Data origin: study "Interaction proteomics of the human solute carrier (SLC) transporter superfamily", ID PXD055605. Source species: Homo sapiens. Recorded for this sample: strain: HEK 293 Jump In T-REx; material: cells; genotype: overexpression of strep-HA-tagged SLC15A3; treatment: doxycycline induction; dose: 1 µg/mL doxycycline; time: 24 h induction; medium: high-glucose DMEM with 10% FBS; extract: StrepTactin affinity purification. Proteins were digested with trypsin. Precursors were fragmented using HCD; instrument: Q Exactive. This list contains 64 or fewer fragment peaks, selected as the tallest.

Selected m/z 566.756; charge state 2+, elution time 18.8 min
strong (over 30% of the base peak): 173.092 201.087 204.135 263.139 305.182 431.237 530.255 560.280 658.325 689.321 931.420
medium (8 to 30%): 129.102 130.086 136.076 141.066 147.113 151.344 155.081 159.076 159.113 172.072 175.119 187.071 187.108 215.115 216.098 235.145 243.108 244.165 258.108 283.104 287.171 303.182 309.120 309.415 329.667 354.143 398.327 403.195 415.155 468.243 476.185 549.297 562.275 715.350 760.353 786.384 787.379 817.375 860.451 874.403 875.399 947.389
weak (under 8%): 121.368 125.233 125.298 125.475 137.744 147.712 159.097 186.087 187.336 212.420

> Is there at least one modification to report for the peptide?
No, none to report.

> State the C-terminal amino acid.
R, arginine.

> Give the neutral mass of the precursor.
1131.497 Da, obtained as 2 × (m/z − 1.00728).

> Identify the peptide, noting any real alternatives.
- EQWEEQQR, good

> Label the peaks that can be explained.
{"560.280": "y4", "689.321": "y5", "431.237": "y3", "175.119": "y1", "258.108": "b2", "875.399": "y6"}
Probably co-isolated: AEGGGAEEGAGAR, 2+, precursor 566.25. Ions: b2 201.087, y8 760.353, y9 817.375, y10 874.403, y11 931.420